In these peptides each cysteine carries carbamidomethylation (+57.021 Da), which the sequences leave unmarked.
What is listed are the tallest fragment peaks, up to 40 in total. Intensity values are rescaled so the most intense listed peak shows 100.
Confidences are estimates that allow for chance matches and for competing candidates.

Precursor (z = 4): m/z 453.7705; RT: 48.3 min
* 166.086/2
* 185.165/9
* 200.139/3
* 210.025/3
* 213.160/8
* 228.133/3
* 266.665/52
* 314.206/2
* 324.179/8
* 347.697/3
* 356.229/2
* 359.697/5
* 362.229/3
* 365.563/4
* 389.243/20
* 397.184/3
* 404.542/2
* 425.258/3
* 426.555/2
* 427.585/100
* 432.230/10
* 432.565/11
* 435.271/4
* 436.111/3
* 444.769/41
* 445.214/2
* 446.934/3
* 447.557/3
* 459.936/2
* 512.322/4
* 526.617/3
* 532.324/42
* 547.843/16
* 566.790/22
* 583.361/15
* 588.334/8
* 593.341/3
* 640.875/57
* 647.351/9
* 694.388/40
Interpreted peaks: 166.09 = y1 +F, 435.27 = y3 +LR, 532.32 = y4 +P, 266.67 = y4++, 647.35 = y5 +D, 324.18 = y5++, 359.70 = y6++ +A, 512.32 = b9++, 547.84 = b10++ +A, 365.56 = b10+++, 583.36 = b11++ +A, 389.24 = b11+++, 640.88 = b12++ +D, 427.59 = b12+++, 459.94 = b13+++ +P, 228.13 = internal-GVA
Top hit: KRVVRLDGVAADPLRF
Posterior probability: 0.90
Modifications: none; Formula: C81H138N26O21; Precursor mass error: -0.1 ppm; Intensity explained: 64%; Bond coverage: 6 of 15; Cleavage: one end was not made by the enzyme; Residues the ladder does not order: K1-V9, L14-R15

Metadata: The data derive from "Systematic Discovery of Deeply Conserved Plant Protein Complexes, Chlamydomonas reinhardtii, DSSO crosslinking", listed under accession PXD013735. Sample organism: Chlamydomonas reinhardtii. The sample: run type: fraction series; strain: UTEX 90; material: whole-cell native extract; treatment: DSSO crosslinking (0.5 mM, 1 hour); extract: size exclusion chromatography fraction of native extract; fraction: SEC fraction 15. The protease used was chymotrypsin. Note that the data were acquired on Orbitrap Fusion Lumos with CID fragmentation.